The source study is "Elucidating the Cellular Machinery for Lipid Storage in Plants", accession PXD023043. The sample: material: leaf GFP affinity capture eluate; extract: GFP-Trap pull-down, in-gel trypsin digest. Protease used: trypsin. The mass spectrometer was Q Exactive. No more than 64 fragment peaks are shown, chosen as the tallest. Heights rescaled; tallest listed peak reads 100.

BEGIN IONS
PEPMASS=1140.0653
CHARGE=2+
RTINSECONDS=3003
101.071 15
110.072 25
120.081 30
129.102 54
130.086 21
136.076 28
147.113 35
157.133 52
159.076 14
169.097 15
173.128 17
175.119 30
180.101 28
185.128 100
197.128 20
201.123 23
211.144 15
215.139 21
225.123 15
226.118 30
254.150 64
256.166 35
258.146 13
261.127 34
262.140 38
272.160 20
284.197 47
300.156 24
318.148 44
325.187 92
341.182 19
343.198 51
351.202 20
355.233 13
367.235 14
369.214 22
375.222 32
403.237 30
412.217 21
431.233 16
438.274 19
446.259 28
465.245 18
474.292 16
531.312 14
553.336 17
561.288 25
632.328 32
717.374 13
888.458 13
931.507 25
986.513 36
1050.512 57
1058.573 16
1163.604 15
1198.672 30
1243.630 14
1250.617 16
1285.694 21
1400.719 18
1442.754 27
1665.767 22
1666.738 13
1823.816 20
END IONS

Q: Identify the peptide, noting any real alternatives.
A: AIASISAGNDESIGTM[Oxidation]IADAIDK
Estimated confidence: strong
Alternatives: n/a

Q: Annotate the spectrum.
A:
129.102,y1-H2O
130.086,y1-NH3
147.113,y1
157.133,a2
185.128,b2
254.150,int IAS-H2O
256.166,b3
258.146,int SIG
262.140,y2
272.160,int IAS
300.156,int IAD
325.187,b4-H2O
343.198,b4
375.222,y3
438.274,b5-H2O
446.259,y4
561.288,y5
632.328,y6
986.513,y10-CH4SO
1050.512,y10
1163.604,y11
1250.617,y12
1665.767,y16
1823.816,y18
Further peaks fit a co-eluting peptide: ALVAPASLIAQNAGIEGEVVVEK, charge 2, m/z 1139.64; its peaks: b3 284.197, b4 355.233, y4 474.292, y10 1058.573, y14 1442.754